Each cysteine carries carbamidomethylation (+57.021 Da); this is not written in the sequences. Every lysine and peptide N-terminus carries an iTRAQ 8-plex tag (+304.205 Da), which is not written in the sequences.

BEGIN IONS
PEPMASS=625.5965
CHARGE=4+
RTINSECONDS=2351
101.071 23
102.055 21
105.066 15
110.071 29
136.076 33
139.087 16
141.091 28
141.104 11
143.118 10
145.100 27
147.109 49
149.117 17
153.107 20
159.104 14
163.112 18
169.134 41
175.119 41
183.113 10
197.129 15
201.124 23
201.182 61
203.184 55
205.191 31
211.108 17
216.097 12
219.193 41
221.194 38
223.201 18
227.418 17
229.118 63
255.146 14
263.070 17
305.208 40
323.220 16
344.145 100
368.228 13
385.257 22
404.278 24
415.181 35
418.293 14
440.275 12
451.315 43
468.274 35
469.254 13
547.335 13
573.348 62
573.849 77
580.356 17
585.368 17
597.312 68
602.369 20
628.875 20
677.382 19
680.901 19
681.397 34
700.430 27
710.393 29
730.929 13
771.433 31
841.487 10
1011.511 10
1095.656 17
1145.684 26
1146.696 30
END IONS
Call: YEIM[+15.9949]DGAPVKGESIPIR
Confidence: 0.99
Chemical formula: C97[13C]14H183N27[15N]2O33S
Precursor mass error: -3.8 ppm
Cleavages seen: 9 of 16
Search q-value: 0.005
Order not fixed by the main ion series: M4-A7, P8-V9, G11-E12, S13-I14, P15-I16
Peaks accounted for:
597.312 → b2
175.119 → y1
468.274 → b1
136.076 → imm(Y)
771.433 → y7
710.393 → b3
700.430 → y10++
385.257 → y3
102.055 → imm(E)
602.369 → y8++
585.368 → y5
368.228 → y3-NH3
440.275 → a1

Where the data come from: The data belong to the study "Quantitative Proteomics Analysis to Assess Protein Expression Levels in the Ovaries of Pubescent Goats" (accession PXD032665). The sample under study is from Capra hircus. Sample details: strain: Anhui white goat; material: ovary; itraq mix: prepubertal and pubertal ovaries. The protease here was trypsin. MS/MS acquired on Q Exactive HF.